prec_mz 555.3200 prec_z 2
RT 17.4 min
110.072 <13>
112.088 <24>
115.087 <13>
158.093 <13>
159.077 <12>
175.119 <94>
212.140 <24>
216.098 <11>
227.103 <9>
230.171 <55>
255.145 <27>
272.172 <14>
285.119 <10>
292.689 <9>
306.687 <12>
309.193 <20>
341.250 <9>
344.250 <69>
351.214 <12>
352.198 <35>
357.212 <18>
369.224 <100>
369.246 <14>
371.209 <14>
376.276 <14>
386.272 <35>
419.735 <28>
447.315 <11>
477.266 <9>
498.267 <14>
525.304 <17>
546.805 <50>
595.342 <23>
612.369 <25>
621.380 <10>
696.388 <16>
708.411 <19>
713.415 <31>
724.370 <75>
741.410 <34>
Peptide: (+229.16)-RPEEPPR
Probability correct: 99%
Other possibilities: none
Mods: a TMT 6/10/11-plex tag on the N-terminus
Elemental formula: C45[13C]4H81N14[15N]O14
Calculated mass: 1108.6192 Da
Error: +5.6 ppm
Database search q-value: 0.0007
Taxon: Mus musculus
Fragment ions: 175.119 [y1]; 272.172 [y2]; 369.224 [y3]; 498.267 [y4]; 724.370 [y6]; 386.272 [b1]; 612.369 [b3]; 741.410 [b4]; 371.209 [b4 2+]; 419.735 [b5 2+]; 158.093 [y1-NH3]; 255.145 [y2-NH3]; 351.214 [y3-H2O]; 352.198 [y3-NH3]; 595.342 [b3-NH3]; 713.415 [a4]; 546.805 [parent-NH3 2+]; 227.103 [PE internal]; 112.088 [R-NH3 immonium]; 230.171 [whole tag]

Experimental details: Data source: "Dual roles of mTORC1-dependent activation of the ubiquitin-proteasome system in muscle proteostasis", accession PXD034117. Origin (species): Mus musculus. Sample details: material: skeletal muscle. Digestion of the proteins employed trypsin. Instrument: Q Exactive HF.